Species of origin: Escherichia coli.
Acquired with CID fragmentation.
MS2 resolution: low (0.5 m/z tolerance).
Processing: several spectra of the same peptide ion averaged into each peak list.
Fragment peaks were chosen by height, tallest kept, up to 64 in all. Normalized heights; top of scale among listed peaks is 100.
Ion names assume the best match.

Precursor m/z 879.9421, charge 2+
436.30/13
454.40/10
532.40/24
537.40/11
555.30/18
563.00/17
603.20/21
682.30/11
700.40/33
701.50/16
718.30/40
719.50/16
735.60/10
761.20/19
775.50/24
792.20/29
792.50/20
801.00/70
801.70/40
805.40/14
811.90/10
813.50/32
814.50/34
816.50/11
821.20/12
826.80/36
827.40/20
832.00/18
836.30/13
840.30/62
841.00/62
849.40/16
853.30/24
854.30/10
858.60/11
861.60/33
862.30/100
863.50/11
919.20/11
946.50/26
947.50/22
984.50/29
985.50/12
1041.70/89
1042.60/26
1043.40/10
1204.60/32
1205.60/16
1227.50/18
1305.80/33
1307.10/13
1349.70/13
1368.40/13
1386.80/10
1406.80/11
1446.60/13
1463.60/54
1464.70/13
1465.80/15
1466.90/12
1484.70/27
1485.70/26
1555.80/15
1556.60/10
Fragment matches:
436.30  b5-H2O
454.40  b5
532.40  y6
537.40  b6-H2O
555.30  b6
603.20  y7 or y13^2+
700.40  b7-H2O
701.50  b7-H2O isotope
718.30  b7
775.50  b8
801.00  y17^2+
813.50  y9
946.50  b10
984.50  y11
985.50  y11 isotope
1041.70  y12
1042.60  y12 isotope
1204.60  y13
1205.60  y13 isotope
1227.50  b13
1305.80  y14
1406.80  y15
1463.60  y16
1464.70  y16 isotope
1484.70  b16
1485.70  b16 isotope
1555.80  b17
Sequence: GTHGTTYGGNPLASAVAGK [99%]
PTMs: none
Elemental formula: C75H119N23O26
Bond coverage: 11 of 18
Protein match: Succinylornithine transaminase (astC, P77581)
Protein's organism: Escherichia coli